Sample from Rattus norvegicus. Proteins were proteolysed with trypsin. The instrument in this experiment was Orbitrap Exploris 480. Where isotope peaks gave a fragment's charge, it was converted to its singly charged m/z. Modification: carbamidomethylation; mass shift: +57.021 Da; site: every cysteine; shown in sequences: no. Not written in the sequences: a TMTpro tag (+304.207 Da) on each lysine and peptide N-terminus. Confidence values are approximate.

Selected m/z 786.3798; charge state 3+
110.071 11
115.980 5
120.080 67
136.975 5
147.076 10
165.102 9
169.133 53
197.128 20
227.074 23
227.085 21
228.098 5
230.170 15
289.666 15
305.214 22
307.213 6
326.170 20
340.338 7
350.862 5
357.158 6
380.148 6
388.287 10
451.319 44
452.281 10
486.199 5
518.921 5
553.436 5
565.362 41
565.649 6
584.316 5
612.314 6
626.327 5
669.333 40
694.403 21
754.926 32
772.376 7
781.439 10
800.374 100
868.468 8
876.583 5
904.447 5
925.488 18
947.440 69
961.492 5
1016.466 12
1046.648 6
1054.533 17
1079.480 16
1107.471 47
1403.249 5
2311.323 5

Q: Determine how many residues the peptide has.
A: 15 amino acid residues.

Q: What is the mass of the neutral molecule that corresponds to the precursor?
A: 2356.118 Da, the result of (m/z minus 1.00728) times 3.

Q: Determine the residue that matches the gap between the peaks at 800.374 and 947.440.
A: Peak-to-peak difference 147.066; matches phenylalanine (F), residue mass 147.068.

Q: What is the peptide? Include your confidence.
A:
1. FCGMFCPVEGSSENK, probability 99%

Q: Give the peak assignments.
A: 120.080 is imm F, 169.133 is int. PV-CO, 197.128 is int. PV, 305.214 is tag ion, 326.170 is int. PVE, 357.158 is int. CPV, 451.319 is y1, 452.281 is b1, 486.199 is int. CPVE, 565.362 is y2, 584.316 is a2, 612.314 is b2, 669.333 is b3, 694.403 is y3, 772.376 is a4, 781.439 is y4, 800.374 is b4, 868.468 is y5, 925.488 is y6, 947.440 is b5, 1054.533 is y7, 1079.480 is a6, 1107.471 is b6

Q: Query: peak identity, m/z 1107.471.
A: For m/z 1107.471, the assignment is b6: the first 6 residues (FCGMFC), charge 1+.

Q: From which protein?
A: Dihydropyrimidinase-related protein 2 (Dpysl2, A0A8I6ANE0), residues 34 to 48.

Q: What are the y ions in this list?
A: y1, y2, y3, y4, y5, y6 and y7.

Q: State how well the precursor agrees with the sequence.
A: Taking 786.3788 as the calculated m/z, the error equals +1.2 ppm.